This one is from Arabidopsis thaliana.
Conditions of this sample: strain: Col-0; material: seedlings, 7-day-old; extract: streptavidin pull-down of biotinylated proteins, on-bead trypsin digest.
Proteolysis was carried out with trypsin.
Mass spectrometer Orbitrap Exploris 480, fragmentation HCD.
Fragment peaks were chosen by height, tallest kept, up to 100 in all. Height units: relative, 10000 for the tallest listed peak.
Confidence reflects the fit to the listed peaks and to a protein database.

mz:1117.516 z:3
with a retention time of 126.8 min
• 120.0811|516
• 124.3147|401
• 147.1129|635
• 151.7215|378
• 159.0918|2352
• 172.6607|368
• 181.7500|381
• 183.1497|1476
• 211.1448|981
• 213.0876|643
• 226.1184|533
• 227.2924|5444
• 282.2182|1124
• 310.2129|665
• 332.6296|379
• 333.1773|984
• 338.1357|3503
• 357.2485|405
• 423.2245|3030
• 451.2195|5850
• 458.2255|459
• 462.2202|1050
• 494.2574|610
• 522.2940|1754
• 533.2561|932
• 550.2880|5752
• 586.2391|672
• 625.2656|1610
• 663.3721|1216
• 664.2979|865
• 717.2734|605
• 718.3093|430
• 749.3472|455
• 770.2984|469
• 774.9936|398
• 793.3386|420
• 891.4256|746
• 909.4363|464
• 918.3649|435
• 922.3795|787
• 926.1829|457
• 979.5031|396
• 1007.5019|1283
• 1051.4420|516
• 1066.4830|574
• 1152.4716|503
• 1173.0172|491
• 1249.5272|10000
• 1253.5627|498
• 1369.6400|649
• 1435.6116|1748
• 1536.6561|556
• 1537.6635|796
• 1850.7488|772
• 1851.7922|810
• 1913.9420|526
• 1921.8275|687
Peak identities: 147.1129 -> y1, 159.0918 -> imm(W), 183.1497 -> internal-PL-CO, 211.1448 -> internal-PL, 213.0876 -> a2, 310.2129 -> internal-PLV, 333.1773 -> y3, 338.1357 -> b3, 423.2245 -> a4, 451.2195 -> b4, 458.2255 -> internal-IENT, 462.2202 -> y4, 522.2940 -> a5, 533.2561 -> y5, 550.2880 -> b5, 586.2391 -> internal-PTEEE, 625.2656 -> y11++, 663.3721 -> b6, 664.2979 -> y6, 717.2734 -> internal-PTEEEM, 718.3093 -> y12++, 793.3386 -> y7, 922.3795 -> y8, 1007.5019 -> b9, 1066.4830 -> y19++, 1152.4716 -> y10, 1249.5272 -> y11, 1435.6116 -> y12, 1536.6561 -> y13, 1537.6635 -> y13 iso1, 1921.8275 -> y17
Likeliest peptide: [Gln->pyro-Glu]-QEPLVIENTPDPLAGEQTWPTEEEMAEADK 99%
Elemental formula: C145H220N34O55S
Calculated mass: 3349.5184 Da
Share of listed intensity explained: 74%
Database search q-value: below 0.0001
Neutral mass: 3349.526 Da
Residues the ladder does not order: Q1-P3, E7-T9, P10-D11, P12-L13, A14-Q17, T21-E22, A28-D29